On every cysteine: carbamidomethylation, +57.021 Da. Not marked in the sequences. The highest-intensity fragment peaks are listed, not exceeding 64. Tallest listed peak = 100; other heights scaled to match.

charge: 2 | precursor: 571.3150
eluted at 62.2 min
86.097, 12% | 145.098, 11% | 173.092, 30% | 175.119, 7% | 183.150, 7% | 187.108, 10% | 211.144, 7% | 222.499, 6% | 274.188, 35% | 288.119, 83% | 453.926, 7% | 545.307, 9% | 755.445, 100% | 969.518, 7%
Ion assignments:
| m/z | ion |
|---|---|
| 86.097 | imm L/I |
| 145.098 | a2 |
| 173.092 | b2 |
| 175.119 | y1 |
| 183.150 | internal-PI-CO |
| 211.144 | internal-PI |
| 274.188 | y2 |
| 288.119 | b3 |
| 545.307 | y5 |
| 755.445 | y7 |
Possible identities:
1. TADVPIVGDVR: confident, 99%
PTMs: none
Chemical formula: C49H84N14O17
Monoisotopic mass: 1140.6139 Da
Error: +1.4 ppm
Backbone bonds with an ion: 6 of 10
Measured neutral mass: 1140.615 Da
Order not fixed by the main ion series: T1-A2, P5-I6, V7-D9

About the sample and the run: Taxon: Microbacterium sp. Sample details: strain: Viu2A. Digestion: trypsin. Acquired on Q Exactive HF.